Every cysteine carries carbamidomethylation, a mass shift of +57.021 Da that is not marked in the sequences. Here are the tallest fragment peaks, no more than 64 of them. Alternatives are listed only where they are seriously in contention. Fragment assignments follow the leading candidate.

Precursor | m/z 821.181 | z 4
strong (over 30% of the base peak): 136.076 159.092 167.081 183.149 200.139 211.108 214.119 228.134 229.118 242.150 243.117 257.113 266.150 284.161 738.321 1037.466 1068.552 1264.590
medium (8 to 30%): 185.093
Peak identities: 1068.55 y9, 257.11 b2 +(+26.02)-ET, 738.32 b6, 1037.47 b9 +IGE, 1264.59 b11 +VQ, 229.12 a2, 167.08 PS-18 internal, 185.09 PS internal, 200.14 VQ-28 internal, 214.12 VN internal, 228.13 VQ internal, 242.15 LQ internal, 266.15 PSV-18 internal, 284.16 PSV internal, 159.09 immonium W
Top hit: (+26.02)-ETWTGHIGEVQPSVLQVVNLPIVEHSVCK [35%]
Measured neutral mass: 3280.695 Da

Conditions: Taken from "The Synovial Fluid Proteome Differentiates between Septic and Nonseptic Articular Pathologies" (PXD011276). organism=Equus caballus. Experimental condition: material: synovial fluid; health: osteoarthritis; extract: ProteoMiner low-abundance protein enrichment, on-bead tryptic digest. The proteins had been digested by trypsin. Mass spectrometer: Q Exactive.